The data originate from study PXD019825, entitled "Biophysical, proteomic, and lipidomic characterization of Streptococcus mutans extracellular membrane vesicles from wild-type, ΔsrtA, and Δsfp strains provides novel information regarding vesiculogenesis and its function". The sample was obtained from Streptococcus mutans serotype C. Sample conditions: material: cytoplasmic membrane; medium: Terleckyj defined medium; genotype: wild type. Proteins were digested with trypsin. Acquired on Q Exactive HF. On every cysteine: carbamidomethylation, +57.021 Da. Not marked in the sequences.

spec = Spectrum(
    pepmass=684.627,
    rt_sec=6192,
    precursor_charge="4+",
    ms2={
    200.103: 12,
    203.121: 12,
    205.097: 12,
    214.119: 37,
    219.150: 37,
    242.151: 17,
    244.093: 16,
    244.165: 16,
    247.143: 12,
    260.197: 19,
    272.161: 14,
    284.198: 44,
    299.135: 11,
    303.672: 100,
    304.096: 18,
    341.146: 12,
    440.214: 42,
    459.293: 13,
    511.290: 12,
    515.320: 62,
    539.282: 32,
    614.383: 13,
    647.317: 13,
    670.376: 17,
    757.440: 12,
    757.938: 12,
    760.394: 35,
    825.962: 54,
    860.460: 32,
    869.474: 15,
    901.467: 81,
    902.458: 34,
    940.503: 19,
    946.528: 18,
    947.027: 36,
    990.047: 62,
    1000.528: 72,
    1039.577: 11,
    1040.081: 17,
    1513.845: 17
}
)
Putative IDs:
- LGLADGMVSGAIHSTADTVRPALQ(+0.98)IIK	moderate, 75%
Measured neutral mass: 2734.479 Da
Fragment ions:
mz,ion
990.047,y19²⁺
825.962,y15²⁺
284.198,b3
947.027,y18²⁺ 13C
260.197,y2
304.096,internal DGM
946.528,y18²⁺
242.151,internal GLA
1040.081,y20²⁺ 13C
1513.845,y14
244.093,internal ADG
757.938,y14²⁺ 13C
757.440,y14²⁺
1039.577,y20²⁺